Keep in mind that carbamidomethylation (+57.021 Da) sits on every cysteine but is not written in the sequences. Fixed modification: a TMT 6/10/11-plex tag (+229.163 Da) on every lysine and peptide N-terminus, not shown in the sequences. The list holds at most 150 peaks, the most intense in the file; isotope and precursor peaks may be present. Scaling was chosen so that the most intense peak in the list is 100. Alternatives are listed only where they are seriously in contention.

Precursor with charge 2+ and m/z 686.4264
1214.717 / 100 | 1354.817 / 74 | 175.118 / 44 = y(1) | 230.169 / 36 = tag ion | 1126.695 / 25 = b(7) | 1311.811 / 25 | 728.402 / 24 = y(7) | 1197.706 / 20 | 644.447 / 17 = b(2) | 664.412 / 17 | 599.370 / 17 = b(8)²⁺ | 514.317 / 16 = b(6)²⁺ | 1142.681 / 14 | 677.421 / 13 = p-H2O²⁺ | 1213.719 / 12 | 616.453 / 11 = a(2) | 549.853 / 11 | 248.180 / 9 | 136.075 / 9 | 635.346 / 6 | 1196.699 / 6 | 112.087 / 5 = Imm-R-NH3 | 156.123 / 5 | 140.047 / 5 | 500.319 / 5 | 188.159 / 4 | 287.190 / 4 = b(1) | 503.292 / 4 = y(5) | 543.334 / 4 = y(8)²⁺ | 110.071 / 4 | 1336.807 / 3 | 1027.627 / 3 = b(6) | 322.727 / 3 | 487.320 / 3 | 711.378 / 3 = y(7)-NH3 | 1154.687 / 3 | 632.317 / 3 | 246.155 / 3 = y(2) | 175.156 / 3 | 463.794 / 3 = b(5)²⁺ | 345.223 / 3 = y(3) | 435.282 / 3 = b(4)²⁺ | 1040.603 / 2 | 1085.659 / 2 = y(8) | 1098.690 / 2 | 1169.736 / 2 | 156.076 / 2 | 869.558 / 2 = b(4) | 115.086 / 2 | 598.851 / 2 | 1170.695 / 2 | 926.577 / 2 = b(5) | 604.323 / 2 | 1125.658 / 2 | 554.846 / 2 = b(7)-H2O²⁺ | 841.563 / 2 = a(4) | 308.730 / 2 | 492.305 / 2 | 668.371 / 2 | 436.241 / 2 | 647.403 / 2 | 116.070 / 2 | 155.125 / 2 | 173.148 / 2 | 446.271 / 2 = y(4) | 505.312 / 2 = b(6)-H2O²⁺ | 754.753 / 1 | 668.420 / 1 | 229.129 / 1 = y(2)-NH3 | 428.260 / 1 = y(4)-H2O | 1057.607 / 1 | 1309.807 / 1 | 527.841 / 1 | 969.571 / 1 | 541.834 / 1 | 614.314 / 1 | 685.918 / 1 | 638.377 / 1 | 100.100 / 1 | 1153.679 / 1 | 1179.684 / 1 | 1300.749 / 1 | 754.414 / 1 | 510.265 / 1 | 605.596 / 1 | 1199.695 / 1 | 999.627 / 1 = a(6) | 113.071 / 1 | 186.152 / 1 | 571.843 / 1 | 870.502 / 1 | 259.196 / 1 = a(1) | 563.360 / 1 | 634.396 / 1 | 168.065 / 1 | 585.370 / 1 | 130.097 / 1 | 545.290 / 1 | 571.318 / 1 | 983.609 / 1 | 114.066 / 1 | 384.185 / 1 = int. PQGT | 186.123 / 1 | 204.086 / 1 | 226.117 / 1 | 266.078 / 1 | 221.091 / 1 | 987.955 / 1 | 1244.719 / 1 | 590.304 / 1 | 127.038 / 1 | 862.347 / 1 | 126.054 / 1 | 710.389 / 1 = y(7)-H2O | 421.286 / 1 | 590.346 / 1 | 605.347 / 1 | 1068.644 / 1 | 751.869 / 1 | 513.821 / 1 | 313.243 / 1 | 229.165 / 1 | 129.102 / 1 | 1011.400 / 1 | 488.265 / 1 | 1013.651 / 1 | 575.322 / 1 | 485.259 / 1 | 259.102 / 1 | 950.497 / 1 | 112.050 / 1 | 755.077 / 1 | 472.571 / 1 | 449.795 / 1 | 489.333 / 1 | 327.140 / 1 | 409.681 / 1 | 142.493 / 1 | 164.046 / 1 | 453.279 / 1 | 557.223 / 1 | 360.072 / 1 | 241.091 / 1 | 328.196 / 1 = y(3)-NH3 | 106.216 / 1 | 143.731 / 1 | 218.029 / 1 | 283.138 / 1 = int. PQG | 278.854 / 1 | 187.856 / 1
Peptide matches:
  GKPQGTVAR (firm, 99%)
Intensity explained: 37%
Bonds covered: 7 of 8
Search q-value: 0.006
Protein match: 60S ribosomal protein L10 (NEMVEDRAFT_v1g178746, A7RJH6)
Position in protein: 120-128
Cleavage: one end was not made by the enzyme
Order not fixed by the main ion series: P3-Q4

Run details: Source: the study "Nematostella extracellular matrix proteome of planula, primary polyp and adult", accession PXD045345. Sample: Nematostella vectensis. Conditions of this sample: material: decellularized mesoglea (extracellular matrix). Digestion of the proteins employed trypsin. MS instrument: Q Exactive.